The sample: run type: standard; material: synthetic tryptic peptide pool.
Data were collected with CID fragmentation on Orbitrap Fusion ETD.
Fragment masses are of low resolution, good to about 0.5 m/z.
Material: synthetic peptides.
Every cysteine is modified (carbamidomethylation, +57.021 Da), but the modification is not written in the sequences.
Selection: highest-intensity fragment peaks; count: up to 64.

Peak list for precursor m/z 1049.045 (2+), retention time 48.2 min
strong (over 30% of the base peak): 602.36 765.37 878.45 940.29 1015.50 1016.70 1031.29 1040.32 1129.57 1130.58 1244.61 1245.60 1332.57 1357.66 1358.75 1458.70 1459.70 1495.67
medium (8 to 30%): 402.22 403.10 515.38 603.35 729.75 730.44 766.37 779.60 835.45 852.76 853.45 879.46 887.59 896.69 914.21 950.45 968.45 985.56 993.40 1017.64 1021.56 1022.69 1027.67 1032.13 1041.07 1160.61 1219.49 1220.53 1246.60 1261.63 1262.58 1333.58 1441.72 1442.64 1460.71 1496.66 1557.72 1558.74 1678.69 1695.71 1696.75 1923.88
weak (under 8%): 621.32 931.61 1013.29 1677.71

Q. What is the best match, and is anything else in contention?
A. AFSSFVTLDNHLYSLGGLR - secure

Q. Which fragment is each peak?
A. 1458.70: y13, 1459.70: y13 iso1, 1244.61: y11, 1129.57: y10, 765.37: y7, 1245.60: y11 iso1, 1040.32: parent-H2O²⁺, 1357.66: y12, 1130.58: y10 iso1, 878.45: y8, 940.29: y17²⁺, 602.36: y6, 1358.75: y12 iso1, 1015.50: y9, 1332.57: b12, 1495.67: b13, 1496.66: b13 iso1, 766.37: y7 iso1, 879.46: y8 iso1, 1219.49: b11, 1557.72: y14, 1333.58: b12 iso1, 1558.74: y14 iso1, 853.45: b8, 779.60: y14²⁺, 603.35: y6 iso1, 402.22: y4, 1220.53: b11 iso1, 1695.71: b15, 1441.72: y13-NH3, 1442.64: y13-NH3 iso1, 515.38: y5, 729.75: y13²⁺, 1678.69: b15-NH3, 835.45: b8-H2O, 1696.75: b15 iso1, 968.45: b9, 950.45: b9-H2O, 887.59: y16-H2O²⁺, 621.32: b6-H2O, 1677.71: b15-H2O, 1013.29: y18²⁺

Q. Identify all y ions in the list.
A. y4, y5, y6, y7, y8, y9, y10, y11, y12, y13, y14, y17 and y18.

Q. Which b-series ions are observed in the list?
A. b8, b9, b11, b12, b13 and b15.

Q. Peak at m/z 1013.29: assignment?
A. The signal at m/z 1013.29 is annotated y18²⁺: the last 18 residues (FSSFVTLDNHLYSLGGLR), charge 2+.